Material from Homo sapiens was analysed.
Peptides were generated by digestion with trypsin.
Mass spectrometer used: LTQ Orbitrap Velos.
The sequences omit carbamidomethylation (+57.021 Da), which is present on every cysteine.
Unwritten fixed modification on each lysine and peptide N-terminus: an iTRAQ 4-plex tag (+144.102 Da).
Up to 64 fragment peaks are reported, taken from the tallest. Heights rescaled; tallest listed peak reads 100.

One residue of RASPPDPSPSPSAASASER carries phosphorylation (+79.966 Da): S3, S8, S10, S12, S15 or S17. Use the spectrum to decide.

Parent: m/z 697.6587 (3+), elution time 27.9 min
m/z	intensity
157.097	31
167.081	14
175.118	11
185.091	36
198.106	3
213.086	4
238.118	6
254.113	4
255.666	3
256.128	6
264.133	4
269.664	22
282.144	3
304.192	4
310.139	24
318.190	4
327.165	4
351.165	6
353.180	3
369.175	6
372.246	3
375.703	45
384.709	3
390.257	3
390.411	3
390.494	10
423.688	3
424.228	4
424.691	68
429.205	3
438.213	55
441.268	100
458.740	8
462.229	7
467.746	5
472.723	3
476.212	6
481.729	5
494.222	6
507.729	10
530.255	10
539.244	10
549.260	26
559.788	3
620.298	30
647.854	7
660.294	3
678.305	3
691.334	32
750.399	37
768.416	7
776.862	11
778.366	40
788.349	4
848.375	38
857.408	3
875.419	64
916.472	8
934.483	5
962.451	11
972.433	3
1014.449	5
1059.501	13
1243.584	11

ion(s): b6^2 at 424.691, b6 at 848.375 and y13 at 1243.584 | fits: S3 | does not fit: S8. The modification must be on S3, not on S10, to fit b6^2 at 424.691, b6 at 848.375 and y11 at 1059.501. A modification at S3 accounts for b6^2 at 424.691, y9^2 at 438.213 and y9 at 875.419, whereas one at S12 does not. Assigned site S3: RAS(ph)PPDPSPSPSAASASER.

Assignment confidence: very high
Ion assignments:
int(PS-CO): 157.097
int(PS-H2O): 167.081
y1: 175.118
int(PS): 185.091
int(PD): 213.086
int(PSA-H2O): 238.118
int(PSA): 256.128
int(PSP-H2O): 264.133
b4-H3PO4^2: 269.664
int(PSP): 282.144
b4-NH3^2: 310.139
b5-H3PO4^2: 318.190
int(PSAA): 327.165
int(PSPS): 369.175
b2: 372.246
b6-H3PO4^2: 375.703
b7-H3PO4^2: 424.228
b6^2: 424.691
y9-H2O^2: 429.205
y9^2: 438.213
b3-H3PO4: 441.268
y4: 462.229
b8-H3PO4^2: 467.746
y10-H2O^2: 472.723
y10^2: 481.729
int(PPDPS): 494.222
b8-H2O^2: 507.729
y11^2: 530.255
b3: 539.244
y5: 549.260
b10-H3PO4^2: 559.788
y6: 620.298
y7: 691.334
b6-H3PO4: 750.399
y16^2: 776.862
y8: 778.366
b6: 848.375
y9-H2O: 857.408
y9: 875.419
b8-H3PO4: 934.483
y10: 962.451
b8-H2O: 1014.449
y11: 1059.501
y13: 1243.584